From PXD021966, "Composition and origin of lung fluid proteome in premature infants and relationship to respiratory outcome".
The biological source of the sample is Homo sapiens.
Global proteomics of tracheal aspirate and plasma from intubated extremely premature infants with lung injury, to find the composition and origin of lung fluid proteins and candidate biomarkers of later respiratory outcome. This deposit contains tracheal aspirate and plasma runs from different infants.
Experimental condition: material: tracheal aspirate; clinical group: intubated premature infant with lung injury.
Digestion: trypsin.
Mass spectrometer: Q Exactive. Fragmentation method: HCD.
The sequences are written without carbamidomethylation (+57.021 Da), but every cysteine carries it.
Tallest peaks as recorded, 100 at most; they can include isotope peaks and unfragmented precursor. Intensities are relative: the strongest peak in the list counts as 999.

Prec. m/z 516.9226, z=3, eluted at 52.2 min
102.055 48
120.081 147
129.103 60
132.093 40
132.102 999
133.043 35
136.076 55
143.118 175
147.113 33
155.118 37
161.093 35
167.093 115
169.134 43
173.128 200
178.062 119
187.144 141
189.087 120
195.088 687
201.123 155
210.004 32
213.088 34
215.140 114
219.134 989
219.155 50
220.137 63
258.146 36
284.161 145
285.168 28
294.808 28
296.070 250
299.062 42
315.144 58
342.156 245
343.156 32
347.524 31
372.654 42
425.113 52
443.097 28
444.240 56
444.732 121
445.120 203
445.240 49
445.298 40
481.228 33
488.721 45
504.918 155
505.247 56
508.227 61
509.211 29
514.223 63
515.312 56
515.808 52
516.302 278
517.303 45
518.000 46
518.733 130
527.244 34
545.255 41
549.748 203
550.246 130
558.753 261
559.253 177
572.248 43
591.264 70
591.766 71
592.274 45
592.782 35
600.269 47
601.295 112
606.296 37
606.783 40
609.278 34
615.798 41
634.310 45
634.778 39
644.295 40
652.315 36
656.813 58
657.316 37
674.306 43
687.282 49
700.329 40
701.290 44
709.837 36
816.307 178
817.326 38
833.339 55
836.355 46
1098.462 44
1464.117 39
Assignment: GHFTEEDKATITSL - 99%
Elemental formula: C67H105N17O25 | Calculated monoisotopic mass: 1547.7468 Da | Error: -0.5 ppm | Matched intensity: 54% | Backbone bonds with an ion: 8 of 13 | Cleavage: one end was not made by the enzyme
Ions assigned: imm E 102.06; imm F 120.08; y1 132.10; TS-CO internal 161.09; a2 167.09; TI-CO internal 187.14; TS internal 189.09; b2 195.09; y2-H2O 201.12; TI internal 215.14; y2 219.13; y2 isotope 220.14; b3 342.16; b3 isotope 343.16; b9++ 508.23; b10-H2O++ 549.75; b10-H2O++ isotope 550.25; b10++ 558.75; b10++ isotope 559.25; b5 572.25; b11-H2O++ 606.30; b11-NH3++ 606.78; b12-H2O++ 656.81; b12-H2O++ isotope 657.32; b13-H2O++ 700.33; b6 701.29